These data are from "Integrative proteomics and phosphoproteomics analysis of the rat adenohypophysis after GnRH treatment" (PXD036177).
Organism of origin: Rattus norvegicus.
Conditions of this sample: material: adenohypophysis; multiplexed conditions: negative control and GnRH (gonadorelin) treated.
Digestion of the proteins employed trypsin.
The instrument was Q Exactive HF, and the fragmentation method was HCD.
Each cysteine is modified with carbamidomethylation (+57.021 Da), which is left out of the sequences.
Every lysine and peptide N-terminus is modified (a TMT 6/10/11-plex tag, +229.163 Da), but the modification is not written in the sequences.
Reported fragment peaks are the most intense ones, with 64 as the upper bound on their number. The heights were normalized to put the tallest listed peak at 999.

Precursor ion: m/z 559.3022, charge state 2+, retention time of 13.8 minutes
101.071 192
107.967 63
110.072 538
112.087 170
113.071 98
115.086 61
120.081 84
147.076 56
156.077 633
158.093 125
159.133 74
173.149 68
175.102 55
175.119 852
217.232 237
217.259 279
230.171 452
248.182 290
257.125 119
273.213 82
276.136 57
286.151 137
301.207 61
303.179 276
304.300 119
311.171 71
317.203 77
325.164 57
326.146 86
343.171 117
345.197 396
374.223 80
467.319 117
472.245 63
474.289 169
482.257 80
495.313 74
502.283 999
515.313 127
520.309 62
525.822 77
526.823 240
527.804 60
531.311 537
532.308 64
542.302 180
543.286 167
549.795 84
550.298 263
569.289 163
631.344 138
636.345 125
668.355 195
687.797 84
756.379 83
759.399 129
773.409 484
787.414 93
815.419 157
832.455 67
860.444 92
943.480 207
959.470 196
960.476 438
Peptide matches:
* DHSVFQR - 99%
Mods: only the fixed ones | Formula: C46[13C]4H77N14[15N]O14 | Monoisotopic mass: 1116.5879 Da | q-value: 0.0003 | Order not fixed by the main ion series: none
Fragment annotation: 101.07 -> immonium Q; 110.07 -> immonium H; 112.09 -> immonium R-17; 120.08 -> immonium F; 158.09 -> y1-17; 175.12 -> y1; 230.17 -> intact tag; 286.15 -> y2-17; 303.18 -> y2; 317.20 -> a1; 345.20 -> b1; 472.25 -> b6(2+); 482.26 -> b2; 550.30 -> precursor-18(2+); 569.29 -> b3; 636.35 -> y5; 668.36 -> b4; 756.38 -> y6-17; 773.41 -> y6; 815.42 -> b5; 943.48 -> b6